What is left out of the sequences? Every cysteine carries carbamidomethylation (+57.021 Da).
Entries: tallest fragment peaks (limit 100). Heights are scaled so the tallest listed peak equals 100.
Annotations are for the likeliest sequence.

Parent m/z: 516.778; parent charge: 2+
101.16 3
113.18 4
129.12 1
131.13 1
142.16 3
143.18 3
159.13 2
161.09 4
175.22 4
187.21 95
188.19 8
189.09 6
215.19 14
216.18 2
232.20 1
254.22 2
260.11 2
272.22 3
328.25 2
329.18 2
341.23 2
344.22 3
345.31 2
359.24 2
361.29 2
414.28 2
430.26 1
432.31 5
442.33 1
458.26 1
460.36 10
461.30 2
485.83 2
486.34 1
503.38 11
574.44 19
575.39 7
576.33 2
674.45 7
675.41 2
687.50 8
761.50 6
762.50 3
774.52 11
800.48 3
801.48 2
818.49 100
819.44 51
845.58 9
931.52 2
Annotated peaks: 159.13 -> immonium W, 175.22 -> y1, 187.21 -> a2, 215.19 -> b2, 272.22 -> b3, 344.22 -> y2-NH3, 359.24 -> b4, 361.29 -> y2, 460.36 -> y3, 461.30 -> y3 isotope, 674.45 -> y5, 675.41 -> y5 isotope, 761.50 -> y6, 762.50 -> y6 isotope, 800.48 -> y7-H2O, 818.49 -> y7, 819.44 -> y7 isotope
Best candidate: TIGSVDVWR (confidence 99%)
Elemental formula: C46H73N13O14; Backbone bonds with an ion: 6 of 8; From protein: Uncharacterized protein (Nmar_1403, A9A3N7); Location: 26-34; Protein's organism: Nitrosopumilus maritimus; Observed mass: 1031.541 Da

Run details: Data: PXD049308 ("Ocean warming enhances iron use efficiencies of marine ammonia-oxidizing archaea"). The sample comes from Nitrosopumilus maritimus SCM1. Sample conditions: strain: SCM1; material: whole cells; medium: trace metal clean medium with 1 mM ammonia. Cleaved with trypsin. MS/MS acquired on Orbitrap Fusion. Fragments were measured at unit resolution, so match them within 0.5 m/z.